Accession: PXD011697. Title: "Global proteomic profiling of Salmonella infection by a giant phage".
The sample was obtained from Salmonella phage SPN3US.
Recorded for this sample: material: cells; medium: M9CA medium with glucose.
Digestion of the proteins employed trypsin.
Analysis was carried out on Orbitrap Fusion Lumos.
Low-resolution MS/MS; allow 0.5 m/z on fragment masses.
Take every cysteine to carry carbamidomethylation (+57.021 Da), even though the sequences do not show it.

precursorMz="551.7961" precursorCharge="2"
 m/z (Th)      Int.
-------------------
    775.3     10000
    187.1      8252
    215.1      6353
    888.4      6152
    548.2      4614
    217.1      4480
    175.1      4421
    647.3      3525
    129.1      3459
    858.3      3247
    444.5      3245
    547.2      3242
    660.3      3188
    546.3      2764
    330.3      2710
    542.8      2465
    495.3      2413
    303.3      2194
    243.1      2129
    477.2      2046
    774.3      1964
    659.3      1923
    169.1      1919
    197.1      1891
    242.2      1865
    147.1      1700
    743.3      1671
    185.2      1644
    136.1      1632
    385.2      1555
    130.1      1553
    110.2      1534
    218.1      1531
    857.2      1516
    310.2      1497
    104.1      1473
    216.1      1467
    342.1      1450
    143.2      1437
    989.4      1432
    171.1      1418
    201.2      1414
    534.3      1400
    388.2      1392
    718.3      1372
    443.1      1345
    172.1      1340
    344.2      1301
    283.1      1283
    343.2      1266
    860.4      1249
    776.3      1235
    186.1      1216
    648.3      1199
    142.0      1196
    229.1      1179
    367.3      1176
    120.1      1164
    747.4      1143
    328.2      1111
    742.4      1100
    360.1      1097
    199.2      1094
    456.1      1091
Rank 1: DVLGAVASSQR
Match confidence: 99%
PTMs: none | Chemical formula: C45H79N15O17 | Calculated mass: 1101.5778 Da | Precursor error: -0.2 ppm | Share of listed intensity explained: 46% | Cleavages seen: 8 of 10 | Source protein: Putative DNA-directed RNA polymerase beta subunit 5 (SPN3US_0241, G5DEY4) | Measured neutral mass: 1101.578 Da
Explained peaks: 775.3 (y8), 187.1 (a2), 215.1 (b2), 888.4 (y9), 548.2 (y5), 175.1 (y1), 647.3 (y6), 444.5 (y9^2), 542.8 (prec-18^2), 303.3 (y2), 477.2 (y4), 197.1 (b2-18), 385.2 (b4), 310.2 (b3-18), 388.2 (y8^2), 718.3 (y7), 776.3 (y8 isotope), 648.3 (y6 isotope), 328.2 (b3), 456.1 (b5)